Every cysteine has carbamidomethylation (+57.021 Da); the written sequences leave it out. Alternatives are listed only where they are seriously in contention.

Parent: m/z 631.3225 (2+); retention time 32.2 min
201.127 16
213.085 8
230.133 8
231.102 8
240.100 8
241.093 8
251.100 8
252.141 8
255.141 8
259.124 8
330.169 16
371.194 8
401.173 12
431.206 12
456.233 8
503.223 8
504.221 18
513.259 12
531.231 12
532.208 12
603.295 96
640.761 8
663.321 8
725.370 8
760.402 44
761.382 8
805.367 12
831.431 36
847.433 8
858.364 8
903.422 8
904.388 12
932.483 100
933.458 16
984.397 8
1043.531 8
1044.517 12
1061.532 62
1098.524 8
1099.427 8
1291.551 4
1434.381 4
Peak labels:
b2	201.13
b3	330.17
internal QLE	371.19
b4	431.21
y6	760.40
y7	831.43
y8	932.48
y9-H2O	1043.53
y9-NH3	1044.52
y9	1061.53
Interpretation: SLETANTQLER, 0.90
Modified residues: none
Molecular formula: C51H88N16O21
Share of listed intensity explained: 45%
Backbone bonds with an ion: 4 of 10
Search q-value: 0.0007
Neutral mass: 1260.630 Da

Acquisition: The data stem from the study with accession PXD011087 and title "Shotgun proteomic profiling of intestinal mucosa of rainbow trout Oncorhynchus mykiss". The origin of the sample is Oncorhynchus mykiss. The sample: material: posterior intestinal mucosa; treatment: Yersinia ruckeri biotype 2 (A7959-11) bath exposure; time: 3 days post exposure; extract: FASP tryptic digest. Enzymatic digestion was performed using trypsin. The mass spectrometer was TripleTOF 5600.